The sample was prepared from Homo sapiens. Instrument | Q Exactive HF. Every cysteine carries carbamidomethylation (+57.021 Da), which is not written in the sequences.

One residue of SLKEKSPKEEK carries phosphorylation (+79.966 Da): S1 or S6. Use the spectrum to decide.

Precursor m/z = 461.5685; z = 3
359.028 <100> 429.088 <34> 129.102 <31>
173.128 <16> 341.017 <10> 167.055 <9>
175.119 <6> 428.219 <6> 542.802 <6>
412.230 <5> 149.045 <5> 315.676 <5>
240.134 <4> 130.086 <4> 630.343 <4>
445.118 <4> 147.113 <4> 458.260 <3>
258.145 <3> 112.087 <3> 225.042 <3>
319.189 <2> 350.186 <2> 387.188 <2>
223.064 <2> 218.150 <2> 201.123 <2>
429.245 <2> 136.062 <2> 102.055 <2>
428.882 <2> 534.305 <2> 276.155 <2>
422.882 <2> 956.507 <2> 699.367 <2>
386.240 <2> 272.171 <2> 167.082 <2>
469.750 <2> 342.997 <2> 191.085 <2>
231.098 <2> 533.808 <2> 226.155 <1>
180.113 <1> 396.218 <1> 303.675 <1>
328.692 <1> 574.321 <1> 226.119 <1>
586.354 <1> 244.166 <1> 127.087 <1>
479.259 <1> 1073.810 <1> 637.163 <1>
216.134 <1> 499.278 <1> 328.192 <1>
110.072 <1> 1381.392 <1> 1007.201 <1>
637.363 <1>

The answer is S6, corresponding to SLKEKS[+79.9663]PKEEK. Ion(s) b2 at 201.123, b4 at 458.260 and b5 at 586.354: match for S6, no match for S1.

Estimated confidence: confident
Labelled peaks: y1-H2O 129.102, a2 173.128, y9-H3PO4++ 542.802, y5++ 315.676, y1-NH3 130.086, y5 630.343, y1 147.113, b4 458.260, y2-H2O 258.145, y6-H3PO4++ 350.186, y3-H2O 387.188, b2 201.123, immonium E 102.055, y2 276.155, y8-H3PO4 956.507, y6-H3PO4 699.367, b5 586.354, b6-H3PO4++ 328.192